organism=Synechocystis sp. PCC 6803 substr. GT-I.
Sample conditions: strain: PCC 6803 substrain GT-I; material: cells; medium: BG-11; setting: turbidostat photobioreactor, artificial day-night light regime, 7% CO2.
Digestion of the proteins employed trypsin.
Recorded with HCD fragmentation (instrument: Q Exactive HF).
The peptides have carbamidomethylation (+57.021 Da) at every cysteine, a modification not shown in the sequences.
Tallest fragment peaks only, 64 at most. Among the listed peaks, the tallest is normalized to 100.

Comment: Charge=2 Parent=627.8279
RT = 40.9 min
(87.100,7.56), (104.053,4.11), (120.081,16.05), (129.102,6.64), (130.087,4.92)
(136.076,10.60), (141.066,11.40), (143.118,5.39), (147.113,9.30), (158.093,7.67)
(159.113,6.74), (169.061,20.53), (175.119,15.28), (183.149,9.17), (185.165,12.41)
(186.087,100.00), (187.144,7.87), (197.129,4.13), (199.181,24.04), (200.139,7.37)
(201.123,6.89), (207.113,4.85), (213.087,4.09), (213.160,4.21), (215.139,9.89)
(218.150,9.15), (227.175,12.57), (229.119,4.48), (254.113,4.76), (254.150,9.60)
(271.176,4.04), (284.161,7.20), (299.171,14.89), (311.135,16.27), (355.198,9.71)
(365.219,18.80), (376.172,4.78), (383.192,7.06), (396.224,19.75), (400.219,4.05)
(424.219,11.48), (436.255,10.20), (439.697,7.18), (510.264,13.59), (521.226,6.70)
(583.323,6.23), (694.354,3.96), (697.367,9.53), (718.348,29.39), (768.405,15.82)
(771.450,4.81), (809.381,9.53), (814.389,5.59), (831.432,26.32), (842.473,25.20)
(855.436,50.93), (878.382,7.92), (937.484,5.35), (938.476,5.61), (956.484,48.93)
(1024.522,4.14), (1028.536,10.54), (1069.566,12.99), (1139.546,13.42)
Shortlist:
  ANLTSANFAFAK, secure, 99%
Formula: C57H87N15O17; Intensity explained: 52%; Backbone bonds with an ion: 10 of 11; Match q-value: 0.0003; Taxon: Synechocystis sp.; Stretches of unproven order: A1-N2
Fragment matches:
120.081,immonium F
129.102,y1-18
130.087,y1-17
147.113,y1
158.093,a2
169.061,b2-17
186.087,b2
187.144,internal LT-28
197.129,internal LT-18
200.139,y2-18
201.123,y2-17
215.139,internal LT
218.150,y2
271.176,a3
299.171,b3
365.219,y3
383.192,b4-17
400.219,b4
436.255,y4
583.323,y5
697.367,y6
768.405,y7
855.436,y8
938.476,y9-18
956.484,y9
1069.566,y10